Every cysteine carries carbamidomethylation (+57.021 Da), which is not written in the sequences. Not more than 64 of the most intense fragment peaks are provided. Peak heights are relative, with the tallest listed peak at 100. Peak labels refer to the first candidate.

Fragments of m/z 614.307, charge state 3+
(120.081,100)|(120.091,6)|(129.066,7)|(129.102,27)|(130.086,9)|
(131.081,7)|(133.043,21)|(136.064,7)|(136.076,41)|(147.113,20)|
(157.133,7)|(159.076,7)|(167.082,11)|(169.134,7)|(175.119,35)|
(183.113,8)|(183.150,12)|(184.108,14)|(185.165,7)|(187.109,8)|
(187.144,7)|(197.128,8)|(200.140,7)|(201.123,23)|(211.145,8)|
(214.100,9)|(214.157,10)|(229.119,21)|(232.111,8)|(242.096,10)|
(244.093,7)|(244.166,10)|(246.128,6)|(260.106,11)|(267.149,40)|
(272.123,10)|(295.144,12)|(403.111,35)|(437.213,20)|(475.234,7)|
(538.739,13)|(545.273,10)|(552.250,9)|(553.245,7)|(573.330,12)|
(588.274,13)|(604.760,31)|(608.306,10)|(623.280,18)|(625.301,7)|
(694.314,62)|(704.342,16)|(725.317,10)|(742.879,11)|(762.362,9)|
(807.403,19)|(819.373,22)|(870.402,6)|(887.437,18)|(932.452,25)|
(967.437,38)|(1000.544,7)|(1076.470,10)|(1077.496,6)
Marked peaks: none
Peptide matches: unidentified

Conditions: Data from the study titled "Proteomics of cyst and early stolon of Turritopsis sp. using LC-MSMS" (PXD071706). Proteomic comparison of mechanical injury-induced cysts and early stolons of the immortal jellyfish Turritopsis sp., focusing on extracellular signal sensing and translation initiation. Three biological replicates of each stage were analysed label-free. Recorded for this sample: organism: Turritopsis sp; material: early stolon; treatment: mechanical injury. The proteins had been digested by trypsin. For these measurements the instrument was LTQ Orbitrap and fragmentation was done by HCD.